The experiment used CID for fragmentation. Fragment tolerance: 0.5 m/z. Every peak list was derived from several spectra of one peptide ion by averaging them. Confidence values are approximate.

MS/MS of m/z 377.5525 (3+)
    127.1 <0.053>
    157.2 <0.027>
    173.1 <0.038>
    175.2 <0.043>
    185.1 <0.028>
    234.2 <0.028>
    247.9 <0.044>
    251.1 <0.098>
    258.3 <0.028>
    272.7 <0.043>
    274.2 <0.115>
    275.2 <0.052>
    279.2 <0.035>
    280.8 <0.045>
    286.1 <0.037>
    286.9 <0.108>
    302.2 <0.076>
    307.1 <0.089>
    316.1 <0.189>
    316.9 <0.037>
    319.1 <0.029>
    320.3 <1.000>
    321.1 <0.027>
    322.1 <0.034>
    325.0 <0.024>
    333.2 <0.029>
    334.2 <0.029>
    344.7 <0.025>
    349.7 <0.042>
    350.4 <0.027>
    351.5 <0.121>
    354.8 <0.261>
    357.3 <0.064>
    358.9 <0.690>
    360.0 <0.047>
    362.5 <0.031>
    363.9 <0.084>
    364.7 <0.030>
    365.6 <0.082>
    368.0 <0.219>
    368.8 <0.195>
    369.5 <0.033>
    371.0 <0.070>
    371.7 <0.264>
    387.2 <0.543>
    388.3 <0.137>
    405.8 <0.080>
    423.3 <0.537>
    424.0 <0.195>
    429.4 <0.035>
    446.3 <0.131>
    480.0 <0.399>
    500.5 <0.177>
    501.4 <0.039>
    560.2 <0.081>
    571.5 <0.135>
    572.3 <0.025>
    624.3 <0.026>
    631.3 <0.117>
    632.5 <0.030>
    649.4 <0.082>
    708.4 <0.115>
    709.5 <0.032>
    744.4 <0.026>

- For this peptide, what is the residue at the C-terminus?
  Arginine [R].

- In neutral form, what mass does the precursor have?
  Using (m/z − 1.00728) × 3, the mass is 1129.636 Da.

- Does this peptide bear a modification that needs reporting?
  No modifications to list.

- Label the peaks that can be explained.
  173.1 is b2 | 175.2 is y1 | 274.2 is y2 | 316.1 is b6++ | 320.3 is y8+++ | 354.8 is y6++ | 358.9 is y9+++ | 363.9 is b7-H2O++ | 371.7 is precursor-H2O+++ | 387.2 is y3 | 388.3 is y3 isotope | 423.3 is b4 or y7++ | 429.4 is b8++ | 480.0 is y8++ | 500.5 is y4 | 501.4 is y4 isotope | 560.2 is b5 | 571.5 is y5 | 631.3 is b6 | 708.4 is y6 | 709.5 is y6 isotope | 744.4 is b7

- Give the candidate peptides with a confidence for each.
  1. GDIHHAIIVR (prob. 99%)

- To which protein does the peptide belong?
  Large ribosomal subunit protein uL14m (mrpl38, O94292), residues 59 to 68.

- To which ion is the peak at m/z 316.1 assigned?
  Ion b6++ is the peak at m/z 316.1: the first 6 residues (GDIHHA), charge 2+.

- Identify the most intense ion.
  The annotation at m/z 320.3 is y8+++, which stands for the last 8 residues (IHHAIIVR), charge 3+.